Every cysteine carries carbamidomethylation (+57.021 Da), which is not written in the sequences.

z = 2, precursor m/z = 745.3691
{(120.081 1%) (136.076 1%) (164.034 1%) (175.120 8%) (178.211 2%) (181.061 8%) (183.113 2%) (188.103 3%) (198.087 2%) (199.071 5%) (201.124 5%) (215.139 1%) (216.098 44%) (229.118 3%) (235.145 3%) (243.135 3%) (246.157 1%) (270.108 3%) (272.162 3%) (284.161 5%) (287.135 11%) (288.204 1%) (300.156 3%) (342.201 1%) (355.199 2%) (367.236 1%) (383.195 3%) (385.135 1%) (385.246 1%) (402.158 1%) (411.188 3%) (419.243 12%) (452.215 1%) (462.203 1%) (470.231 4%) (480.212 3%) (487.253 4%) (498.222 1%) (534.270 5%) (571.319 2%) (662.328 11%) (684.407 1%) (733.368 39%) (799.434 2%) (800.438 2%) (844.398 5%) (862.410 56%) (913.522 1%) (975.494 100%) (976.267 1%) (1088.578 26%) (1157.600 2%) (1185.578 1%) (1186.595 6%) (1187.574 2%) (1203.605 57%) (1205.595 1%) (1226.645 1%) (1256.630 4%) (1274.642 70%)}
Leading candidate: SQAN(+0.98)LLEAQDMIR (0.99)
Mods: deamidation on N4; Calculated monoisotopic mass: 1488.7242 Da; Precursor mass error: -0.4 ppm; Share of listed intensity explained: 86%; Bond coverage: 11 of 12; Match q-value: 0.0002; Residues whose order the peaks leave open: S1-Q2
Ion assignments: y1 (175.120) | a2 (188.103) | b2-18 (198.087) | b2-17 (199.071) | int. N(+0.98)L-28 (201.124) | int. LE-28 (215.139) | b2 (216.098) | int. N(+0.98)L (229.118) | int. LE (243.135) | b3-17 (270.108) | b3 (287.135) | y2 (288.204) | int. AN(+0.98)L (300.156) | int. N(+0.98)LL (342.201) | b4-17 (385.135) | b4 (402.158) | y3 (419.243) | b5-17 (498.222) | y4 (534.270) | y5 (662.328) | y6 (733.368) | y7-18 (844.398) | y7 (862.410) | y8 (975.494) | y9 (1088.578) | y10 (1203.605) | y11-18 (1256.630) | y11 (1274.642)

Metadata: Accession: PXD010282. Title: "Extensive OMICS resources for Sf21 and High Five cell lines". Species in the dataset: Spodoptera frugiperda and Trichoplusia ni. Experimental condition: strain: High Five; material: cells; extract: tryptic peptides, high pH reversed-phase prefractionated; method: MaxQuant Andromeda peak list, HCD FTMS. Cleavage enzyme: trypsin. Fragments with a clear isotope pattern were recalculated as singly charged ions.